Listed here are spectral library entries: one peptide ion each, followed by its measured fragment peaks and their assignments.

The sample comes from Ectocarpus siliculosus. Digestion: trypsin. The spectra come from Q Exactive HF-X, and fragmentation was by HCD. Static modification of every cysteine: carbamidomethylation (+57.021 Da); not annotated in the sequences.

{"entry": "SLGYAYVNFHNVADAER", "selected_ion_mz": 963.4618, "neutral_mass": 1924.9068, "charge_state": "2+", "masses": [136.076, 173.129, 175.119, 193.097, 201.123, 221.092, 258.145, 292.129, 375.199, 393.213, 403.197, 421.208, 457.207, 464.251, 474.234, 490.225, 492.246, 561.262, 586.774, 627.314, 636.310, 637.299, 655.305, 660.332, 717.842, 753.361, 774.374, 835.396, 863.403, 911.432, 954.456, 954.949, 1054.517, 1058.501, 1078.542, 1165.566, 1172.544, 1271.614, 1434.677, 1505.715], "heights": [36, 29, 33, 12, 27, 12, 37, 17, 61, 26, 11, 16, 10, 13, 30, 14, 23, 29, 11, 11, 14, 15, 12, 17, 25, 23, 44, 11, 28, 64, 10, 24, 15, 44, 11, 12, 100, 59, 49, 29], "assignment": ["imm. Y", "a2", "y1", "internal GY-CO", "b2", "internal GY", "b3", "internal GYA", "y3", "a4", "b4-H2O", "b4", "", "a5", "b5-H2O", "y4", "b5", "y5", "y10++", "a6", "y11++", "b6-H2O", "b6", "y6", "y12++", "y13++", "y7", "", "y15++", "y8", "prec-H2O++", "prec-NH3++", "", "y9", "", "", "y10", "y11", "y12", "y13"]}
Certainty: 99%

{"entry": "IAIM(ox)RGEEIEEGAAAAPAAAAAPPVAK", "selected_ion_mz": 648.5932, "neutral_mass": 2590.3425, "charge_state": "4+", "masses": [202.108, 213.087, 221.129, 240.134, 304.163, 311.171, 365.219, 383.229, 414.271, 482.285, 490.241, 511.325, 524.264, 526.828, 548.344, 580.311, 582.362, 616.285, 637.310, 651.804, 653.400, 672.827, 679.394, 708.346, 724.438, 743.865, 779.385, 779.885, 795.475, 823.365, 866.512, 887.485, 916.456, 938.400, 963.566, 1012.611, 1029.544, 1047.514, 1067.441, 1158.585], "heights": [28, 10, 16, 29, 10, 15, 10, 10, 10, 15, 23, 100, 11, 13, 16, 13, 37, 10, 23, 11, 37, 36, 10, 46, 28, 23, 12, 13, 24, 13, 12, 33, 23, 21, 21, 13, 18, 9, 17, 10], "assignment": ["", "", "", "internal AAP", "", "internal AAAP", "internal APPV", "", "y4", "y11++", "", "y5", "", "", "", "", "y6", "", "", "", "y7", "b12++", "", "b13++", "y8", "b14++", "b15++", "b15++ isotope", "y9", "", "y10", "", "b8", "", "y11", "", "b9", "", "", "b10"]}
Certainty: 99%

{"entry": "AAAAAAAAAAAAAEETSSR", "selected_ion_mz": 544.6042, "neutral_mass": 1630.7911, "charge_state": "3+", "masses": [115.087, 120.081, 129.102, 136.076, 143.082, 157.134, 169.097, 175.119, 185.128, 199.180, 201.087, 214.118, 227.176, 235.144, 257.161, 285.155, 311.171, 328.197, 341.218, 349.183, 356.193, 374.250, 382.208, 427.230, 450.231, 498.267, 569.304, 579.273, 633.330, 634.334, 640.341, 708.314, 711.379, 779.351, 850.389, 860.458, 861.463, 904.460, 921.425, 992.466], "heights": [47, 42, 24, 56, 92, 28, 26, 26, 22, 90, 20, 88, 43, 23, 20, 67, 25, 19, 23, 22, 75, 26, 22, 62, 44, 60, 64, 55, 31, 40, 48, 64, 25, 70, 52, 19, 100, 24, 36, 22], "assignment": ["a2", "", "", "", "b2", "", "", "y1", "", "", "internal AE", "b3", "", "", "a4", "b4", "", "a5", "", "y3", "b5", "", "", "b6", "y4", "b7", "b8", "y5", "", "", "b9", "y6", "b10", "y7", "y8", "", "", "", "y9", "y10"]}
Certainty: 99%